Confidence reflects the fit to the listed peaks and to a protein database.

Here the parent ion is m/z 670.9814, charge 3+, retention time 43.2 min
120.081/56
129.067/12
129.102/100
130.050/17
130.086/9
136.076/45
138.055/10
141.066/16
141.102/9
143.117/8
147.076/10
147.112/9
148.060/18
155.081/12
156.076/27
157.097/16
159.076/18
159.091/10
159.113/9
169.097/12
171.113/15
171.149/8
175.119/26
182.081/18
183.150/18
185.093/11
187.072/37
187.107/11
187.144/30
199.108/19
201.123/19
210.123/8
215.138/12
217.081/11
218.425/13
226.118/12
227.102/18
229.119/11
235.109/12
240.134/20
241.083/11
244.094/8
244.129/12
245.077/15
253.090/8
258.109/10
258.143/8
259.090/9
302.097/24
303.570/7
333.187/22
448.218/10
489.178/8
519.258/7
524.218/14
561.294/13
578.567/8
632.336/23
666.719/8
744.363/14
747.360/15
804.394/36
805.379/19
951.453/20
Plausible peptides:
1. GNHSQPPSGPTFGDALDASR [90%]
Modifications: none
Monoisotopic mass: 2009.9191 Da
Mass error: +1.6 ppm
Matched intensity: 24%
Backbone bonds with an ion: 9 of 19
Neutral mass: 2009.922 Da
Identified fragments: imm F (120.081) | y(8) (804.394) | y(1) (175.119) | y(6) (632.336) | y(3) (333.187) | y(9) (951.453) | y(7) (747.360) | b(5) (524.218) | y(15)++ (744.363) | y(5) (561.294) | y(4) (448.218) | internal GDA (244.094)

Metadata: Recorded for this sample: material: conidial surface peptides (trypsin shaving); medium: potato dextrose agar. Peptides were generated by digestion with trypsin. These spectra were measured on Q Exactive HF.